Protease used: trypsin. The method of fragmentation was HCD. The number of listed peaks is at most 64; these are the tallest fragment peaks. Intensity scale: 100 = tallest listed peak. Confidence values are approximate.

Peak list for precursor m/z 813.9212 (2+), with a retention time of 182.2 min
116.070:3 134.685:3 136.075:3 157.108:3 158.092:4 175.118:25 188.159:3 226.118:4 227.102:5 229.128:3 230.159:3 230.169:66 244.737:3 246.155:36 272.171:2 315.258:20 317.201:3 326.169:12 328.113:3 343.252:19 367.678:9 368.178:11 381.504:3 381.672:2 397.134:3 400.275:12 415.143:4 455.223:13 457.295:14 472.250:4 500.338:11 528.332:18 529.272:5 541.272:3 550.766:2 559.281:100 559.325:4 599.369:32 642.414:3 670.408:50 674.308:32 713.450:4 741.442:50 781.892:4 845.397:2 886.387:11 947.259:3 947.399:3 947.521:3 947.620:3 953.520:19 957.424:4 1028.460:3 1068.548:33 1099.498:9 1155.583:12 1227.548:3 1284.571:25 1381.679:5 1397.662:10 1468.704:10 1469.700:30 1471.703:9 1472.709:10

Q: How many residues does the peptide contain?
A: A total of 15 residues.

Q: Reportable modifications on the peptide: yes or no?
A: Modified: yes (a TMT 6/10/11-plex tag on the N-terminus).

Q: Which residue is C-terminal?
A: Arginine (R)

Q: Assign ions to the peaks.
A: 175.118 (y1), 246.155 (y2), 472.250 (y4), 559.281 (y5), 674.308 (y6), 886.387 (y8), 957.424 (y9), 1028.460 (y10), 1099.498 (y11), 1227.548 (y13), 1284.571 (y14), 343.252 (b1), 400.275 (b2), 457.295 (b3), 528.332 (b4), 599.369 (b5), 670.408 (b6), 741.442 (b7), 953.520 (b9), 1068.548 (b10), 1155.583 (b11), 1381.679 (b13), 157.108 (y1-H2O), 158.092 (y1-NH3), 229.128 (y2-NH3), 455.223 (y4-NH3), 541.272 (y5-H2O), 315.258 (a1), 500.338 (a4), 642.414 (a6), 713.450 (a7), 227.102 (int. PE), 328.113 (int. PDD), 415.143 (int. PDDS), 230.169 (whole tag)

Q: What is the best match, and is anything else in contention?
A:
  (+229.16)-LGGAAAAPDDSPEAR | secure

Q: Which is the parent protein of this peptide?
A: Uncharacterized protein (CHLRE_12g554850v5, A8IYP5), residues 122 to 136.

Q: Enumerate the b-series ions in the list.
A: b1, b2, b3, b4, b5, b6, b7, b9, b10, b11 and b13.

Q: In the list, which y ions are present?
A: y1, y2, y4, y5, y6, y8, y9, y10, y11, y13 and y14.

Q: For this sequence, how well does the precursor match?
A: Calculated m/z 813.9179 implies an error of +4.1 ppm.